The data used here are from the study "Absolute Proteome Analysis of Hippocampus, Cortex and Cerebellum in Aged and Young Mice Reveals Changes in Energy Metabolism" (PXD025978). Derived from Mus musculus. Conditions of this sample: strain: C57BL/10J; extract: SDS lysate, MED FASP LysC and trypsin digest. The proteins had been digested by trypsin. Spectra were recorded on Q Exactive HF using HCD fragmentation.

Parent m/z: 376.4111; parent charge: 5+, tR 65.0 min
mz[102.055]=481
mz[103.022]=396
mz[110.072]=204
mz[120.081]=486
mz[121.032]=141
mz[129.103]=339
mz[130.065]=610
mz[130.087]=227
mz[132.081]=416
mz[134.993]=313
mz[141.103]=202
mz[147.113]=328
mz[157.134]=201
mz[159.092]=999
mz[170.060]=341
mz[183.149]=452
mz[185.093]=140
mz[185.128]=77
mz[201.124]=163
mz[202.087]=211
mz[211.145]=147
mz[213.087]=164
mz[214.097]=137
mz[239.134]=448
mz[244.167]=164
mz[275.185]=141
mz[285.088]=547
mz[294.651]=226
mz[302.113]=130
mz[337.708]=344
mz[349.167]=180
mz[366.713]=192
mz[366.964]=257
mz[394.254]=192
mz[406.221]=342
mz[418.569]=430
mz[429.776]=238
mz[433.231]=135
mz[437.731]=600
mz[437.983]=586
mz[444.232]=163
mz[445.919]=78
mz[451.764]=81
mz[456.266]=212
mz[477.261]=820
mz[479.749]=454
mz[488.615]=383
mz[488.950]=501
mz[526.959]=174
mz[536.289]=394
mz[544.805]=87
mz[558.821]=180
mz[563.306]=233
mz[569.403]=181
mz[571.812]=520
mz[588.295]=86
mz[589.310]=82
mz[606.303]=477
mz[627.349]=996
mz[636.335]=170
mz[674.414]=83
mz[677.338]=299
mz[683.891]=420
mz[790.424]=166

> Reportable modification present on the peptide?
None.

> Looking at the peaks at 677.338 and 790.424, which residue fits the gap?
Here the gap is 113.086, a match for leucine or isoleucine (L/I) with its residue mass of 113.084.

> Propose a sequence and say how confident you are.
IWDPIHRVALAEACRK (confident)

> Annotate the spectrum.
147.113 y1; 406.221 y3; 477.261 y4; 239.134 y4++; 606.303 y5; 677.338 y6; 790.424 y7; 558.821 y10++; 627.349 y11++; 418.569 y11+++; 683.891 y12++; 456.266 y12+++; 488.615 y13+++; 526.959 y14+++; 544.805 b9++; 129.103 y1-H2O; 130.087 y1-NH3; 588.295 y5-H2O; 294.651 y5-H2O++; 536.289 b9-NH3++; 157.134 internal-AL-CO; 183.149 internal-PI-CO; 185.093 internal-DP-CO; 185.128 internal-AL; 211.145 internal-PI; 213.087 internal-DP; 302.113 internal-WD; 674.414 internal-PIHRVA; 102.055 immonium E; 110.072 immonium H; 159.092 immonium W; 488.950 y13+++ isotope

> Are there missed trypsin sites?
2, after R7 and R15.